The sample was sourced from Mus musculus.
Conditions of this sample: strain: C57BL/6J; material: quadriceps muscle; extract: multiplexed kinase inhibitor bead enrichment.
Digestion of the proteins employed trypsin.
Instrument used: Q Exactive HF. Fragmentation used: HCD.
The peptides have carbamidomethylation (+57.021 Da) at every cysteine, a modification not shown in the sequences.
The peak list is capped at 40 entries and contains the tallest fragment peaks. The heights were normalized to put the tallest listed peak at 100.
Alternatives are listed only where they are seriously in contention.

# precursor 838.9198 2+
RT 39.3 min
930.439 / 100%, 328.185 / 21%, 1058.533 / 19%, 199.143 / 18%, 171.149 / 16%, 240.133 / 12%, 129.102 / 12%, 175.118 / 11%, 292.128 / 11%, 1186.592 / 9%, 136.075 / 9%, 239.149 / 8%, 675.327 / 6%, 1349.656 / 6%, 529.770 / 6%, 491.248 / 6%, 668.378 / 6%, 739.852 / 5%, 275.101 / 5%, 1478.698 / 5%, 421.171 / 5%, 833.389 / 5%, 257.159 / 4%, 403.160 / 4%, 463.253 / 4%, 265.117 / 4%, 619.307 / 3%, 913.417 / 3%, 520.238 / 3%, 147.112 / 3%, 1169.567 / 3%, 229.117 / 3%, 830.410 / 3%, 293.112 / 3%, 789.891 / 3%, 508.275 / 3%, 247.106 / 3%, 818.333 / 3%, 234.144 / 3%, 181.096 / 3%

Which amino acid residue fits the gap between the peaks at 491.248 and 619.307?
Gap: 128.059 | Match: glutamine (Q) | Residue mass: 128.059

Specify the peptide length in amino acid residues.
Peptide length = 14 residues.

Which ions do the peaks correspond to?
930.439 y8
328.185 b3
1058.533 y9
199.143 b2
171.149 a2
175.118 y1
292.128 internal-YQ
1186.592 y10
136.075 Y immonium
1349.656 y11
529.770 y9^2
491.248 b4
739.852 y12^2
275.101 internal-EY-H2O
1478.698 y12
421.171 internal-EYQ
833.389 y7
257.159 internal-QK
403.160 internal-EYQ-H2O
463.253 a4
265.117 internal-EY-CO
619.307 b5
913.417 y8-NH3
520.238 internal-VEYQ
1169.567 y10-NH3
229.117 internal-VE
830.410 precursor-NH3^2
293.112 internal-EY

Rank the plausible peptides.
1. VVEYQKPGTAQWDR 99%

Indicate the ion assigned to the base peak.
m/z 930.439 corresponds to y8, i.e. the last 8 residues (PGTAQWDR), charge 1+.